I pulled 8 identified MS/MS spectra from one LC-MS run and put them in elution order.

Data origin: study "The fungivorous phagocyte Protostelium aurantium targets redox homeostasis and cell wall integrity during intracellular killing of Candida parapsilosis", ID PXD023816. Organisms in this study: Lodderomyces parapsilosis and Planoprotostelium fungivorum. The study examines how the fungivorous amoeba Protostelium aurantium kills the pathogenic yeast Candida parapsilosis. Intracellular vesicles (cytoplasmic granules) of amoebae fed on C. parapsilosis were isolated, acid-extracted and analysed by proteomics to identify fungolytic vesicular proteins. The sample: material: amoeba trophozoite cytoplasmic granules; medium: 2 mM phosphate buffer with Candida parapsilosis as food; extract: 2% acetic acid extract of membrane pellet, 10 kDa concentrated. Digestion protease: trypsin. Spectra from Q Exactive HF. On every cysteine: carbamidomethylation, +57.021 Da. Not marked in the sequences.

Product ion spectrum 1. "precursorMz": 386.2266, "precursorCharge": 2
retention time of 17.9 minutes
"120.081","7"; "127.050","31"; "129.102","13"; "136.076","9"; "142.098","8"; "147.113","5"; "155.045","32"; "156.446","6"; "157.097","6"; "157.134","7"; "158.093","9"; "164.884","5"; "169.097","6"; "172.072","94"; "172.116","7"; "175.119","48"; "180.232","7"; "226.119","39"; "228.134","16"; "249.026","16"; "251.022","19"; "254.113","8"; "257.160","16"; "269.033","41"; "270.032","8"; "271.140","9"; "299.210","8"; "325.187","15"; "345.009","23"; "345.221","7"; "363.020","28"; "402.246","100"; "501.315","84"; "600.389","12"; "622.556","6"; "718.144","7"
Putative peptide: GNVVGAVR (confidence 0.99)
Modifications: none; Elemental formula: C32H58N12O10; Observed mass: 770.439 Da
Identified fragments: y4 = 402.246, b2 = 172.072, y5 = 501.315, y1 = 175.119, b2-NH3 = 155.045, y2-NH3 = 257.160, VGA internal = 228.134, VG-CO internal = 129.102, b3 = 271.140, y1-NH3 = 158.093, b3-NH3 = 254.113, y3 = 345.221, VG internal = 157.097

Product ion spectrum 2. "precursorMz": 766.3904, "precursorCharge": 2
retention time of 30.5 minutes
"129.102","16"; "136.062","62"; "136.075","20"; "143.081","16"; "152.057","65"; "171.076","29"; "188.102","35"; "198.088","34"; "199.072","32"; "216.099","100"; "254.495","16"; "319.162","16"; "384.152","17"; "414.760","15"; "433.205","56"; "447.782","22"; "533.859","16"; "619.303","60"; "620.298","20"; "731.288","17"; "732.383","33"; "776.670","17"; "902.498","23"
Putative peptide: NTAQNTGLISVNGDK (confidence 0.90)
Modifications: none; Elemental formula: C62H106N20O25; Observed mass: 1530.766 Da
Identified fragments: b2 = 216.099, y6 = 619.303, y4 = 433.205, a2 = 188.102, b2-H2O = 198.088, y7 = 732.383, b2-NH3 = 199.072, y9 = 902.498, y1-H2O = 129.102, y3 = 319.162

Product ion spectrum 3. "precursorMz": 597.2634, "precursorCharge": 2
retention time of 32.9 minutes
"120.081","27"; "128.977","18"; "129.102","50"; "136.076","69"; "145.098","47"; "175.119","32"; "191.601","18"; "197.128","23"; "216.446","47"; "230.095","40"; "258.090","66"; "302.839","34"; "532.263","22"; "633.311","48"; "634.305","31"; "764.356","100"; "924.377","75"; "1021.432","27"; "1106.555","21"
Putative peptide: TAPCMTGNWR (confidence 0.99)
Modifications: only the fixed ones; Elemental formula: C49H76N16O15S2; Observed mass: 1192.512 Da
Identified fragments: y6 = 764.356, y7 = 924.377, PC internal = 258.090, y5 = 633.311, a2 = 145.098, PC-CO internal = 230.095, y1 = 175.119, y8 = 1021.432, y4 = 532.263

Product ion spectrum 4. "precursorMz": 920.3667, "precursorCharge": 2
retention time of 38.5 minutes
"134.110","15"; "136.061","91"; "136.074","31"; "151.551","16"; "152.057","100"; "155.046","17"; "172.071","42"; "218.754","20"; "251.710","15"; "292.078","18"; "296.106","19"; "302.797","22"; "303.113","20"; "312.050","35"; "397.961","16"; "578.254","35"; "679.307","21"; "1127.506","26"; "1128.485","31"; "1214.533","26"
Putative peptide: GNMCYSPSTYTCGVDK (confidence 0.90)
Modifications: only the fixed ones; Elemental formula: C75H114N20O28S3; Observed mass: 1838.719 Da
Identified fragments: b2 = 172.071, y5 = 578.254, imm(Y) = 136.074, y11 = 1214.533, y10 = 1127.506, y6 = 679.307, b3 = 303.113, b2-NH3 = 155.046

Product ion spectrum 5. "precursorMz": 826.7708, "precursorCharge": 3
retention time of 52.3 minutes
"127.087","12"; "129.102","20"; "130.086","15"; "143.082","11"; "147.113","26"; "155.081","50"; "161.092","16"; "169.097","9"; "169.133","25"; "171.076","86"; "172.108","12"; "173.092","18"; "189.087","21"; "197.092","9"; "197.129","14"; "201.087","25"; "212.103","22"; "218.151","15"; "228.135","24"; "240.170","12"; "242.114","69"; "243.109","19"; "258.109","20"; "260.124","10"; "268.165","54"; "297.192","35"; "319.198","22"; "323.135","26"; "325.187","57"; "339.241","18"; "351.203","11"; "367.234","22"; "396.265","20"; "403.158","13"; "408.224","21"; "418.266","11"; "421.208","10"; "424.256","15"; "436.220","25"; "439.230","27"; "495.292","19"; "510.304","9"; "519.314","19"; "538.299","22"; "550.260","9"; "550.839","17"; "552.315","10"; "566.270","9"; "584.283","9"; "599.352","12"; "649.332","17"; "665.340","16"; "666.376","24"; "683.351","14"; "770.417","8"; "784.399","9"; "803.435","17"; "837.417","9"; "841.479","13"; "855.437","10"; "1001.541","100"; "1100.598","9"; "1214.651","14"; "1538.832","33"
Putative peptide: STAEGPGLVQPVQNVPTHFTVTAK (confidence 0.99)
Modifications: none; Elemental formula: C110H176N30O35; Observed mass: 2477.291 Da
Identified fragments: y9 = 1001.541, b2-H2O = 171.076, b3-H2O = 242.114, VQP internal = 325.187, PGL internal = 268.165, GP internal = 155.081, y14 = 1538.832, PVQN internal = 439.230, y1 = 147.113, PV-CO internal = 169.133, AE internal = 201.087, y6 = 666.376, VQ internal = 228.135, GPG internal = 212.103, y3 = 319.198, PGLV internal = 367.234, PVQNV internal = 538.299, b2 = 189.087, y1-H2O = 129.102, AEG internal = 258.109, PGLVQ internal = 495.292, y5 = 519.314, QN internal = 243.109, TA internal = 173.092, y7 = 803.435, a2 = 161.092, VQPV internal = 424.256, y1-NH3 = 130.086, y2 = 218.151, y11 = 1214.651, PV internal = 197.129, PTHFTV internal = 683.351, GP-CO internal = 127.087, y4 = 418.266, b3 = 260.124, PTHFT internal = 584.283

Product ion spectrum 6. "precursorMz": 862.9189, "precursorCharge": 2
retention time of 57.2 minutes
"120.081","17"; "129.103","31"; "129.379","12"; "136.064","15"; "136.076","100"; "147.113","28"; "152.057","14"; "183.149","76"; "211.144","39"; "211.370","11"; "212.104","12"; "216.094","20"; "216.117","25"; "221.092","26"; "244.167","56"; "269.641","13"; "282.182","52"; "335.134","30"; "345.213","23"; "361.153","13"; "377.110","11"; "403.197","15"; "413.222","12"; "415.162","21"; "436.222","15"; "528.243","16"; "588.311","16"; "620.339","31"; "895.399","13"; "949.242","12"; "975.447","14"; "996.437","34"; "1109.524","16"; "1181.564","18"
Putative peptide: YGNPLALTCDGAFTPK (confidence 0.99)
Modifications: only the fixed ones; Elemental formula: C77H117N19O24S; Observed mass: 1723.823 Da
Identified fragments: imm(Y) = 136.076, PL-CO internal = 183.149, y2 = 244.167, PLA internal = 282.182, PL internal = 211.144, y9 = 996.437, y1-H2O = 129.103, y6 = 620.339, b3 = 335.134, y1 = 147.113, b2 = 221.092, y3 = 345.213, b4-NH3 = 415.162, imm(F) = 120.081, y10 = 1109.524, b5-NH3 = 528.243, y8 = 895.399, NP internal = 212.104, TCD internal = 377.110

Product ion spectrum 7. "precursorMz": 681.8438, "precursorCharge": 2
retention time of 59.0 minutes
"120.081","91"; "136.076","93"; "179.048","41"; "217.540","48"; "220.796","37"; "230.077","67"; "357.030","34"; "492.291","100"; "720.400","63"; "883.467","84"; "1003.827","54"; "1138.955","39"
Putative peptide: DNIHYLDGIFR (confidence 0.90)
Modifications: none; Elemental formula: C62H91N17O18; Observed mass: 1361.673 Da
Identified fragments: y4 = 492.291, imm(Y) = 136.076, imm(F) = 120.081, y7 = 883.467, b2 = 230.077, y6 = 720.400

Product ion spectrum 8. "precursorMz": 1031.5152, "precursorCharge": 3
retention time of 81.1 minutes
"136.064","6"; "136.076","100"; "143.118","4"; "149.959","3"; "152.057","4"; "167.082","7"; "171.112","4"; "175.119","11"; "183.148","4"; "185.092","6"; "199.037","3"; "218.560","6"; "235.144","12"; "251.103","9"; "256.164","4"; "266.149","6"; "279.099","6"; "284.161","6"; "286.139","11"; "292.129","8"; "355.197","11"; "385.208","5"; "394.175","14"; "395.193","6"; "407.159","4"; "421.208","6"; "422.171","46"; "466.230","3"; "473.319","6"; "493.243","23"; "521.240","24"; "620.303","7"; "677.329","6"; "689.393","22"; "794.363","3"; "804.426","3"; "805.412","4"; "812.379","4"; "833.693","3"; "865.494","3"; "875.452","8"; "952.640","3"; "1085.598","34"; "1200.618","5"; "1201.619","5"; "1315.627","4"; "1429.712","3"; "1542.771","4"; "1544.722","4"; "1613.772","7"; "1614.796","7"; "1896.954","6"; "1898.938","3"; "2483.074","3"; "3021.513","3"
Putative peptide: (pyro)-QFYVVGLDYQPSVALNDDPIADSEGLKR (confidence 0.99)
Modifications: cyclisation to pyroglutamate on the N-terminus; Elemental formula: C139H210N34O46; Observed mass: 3091.524 Da
Identified fragments: imm(Y) = 136.076, b3 = 422.171, y10 = 1085.598, b4 = 521.240, a4 = 493.243, y6 = 689.393, a3 = 394.175, GLD internal = 286.139, PSVA internal = 355.197, y1 = 175.119, DY-CO internal = 251.103, YQ internal = 292.129, y8 = 875.452, PS-H2O internal = 167.082, b5 = 620.303, PSV-H2O internal = 266.149, DY internal = 279.099, y18 = 1896.954, y4 = 473.319, PSV internal = 284.161, PS internal = 185.092, b6 = 677.329, VGLD internal = 385.208, y11 isotope = 1201.619, y11 = 1200.618, y14 = 1542.771, GL-CO internal = 143.118, y12 = 1315.627, GL internal = 171.112, VVG internal = 256.164, y13 = 1429.712, y7 = 804.426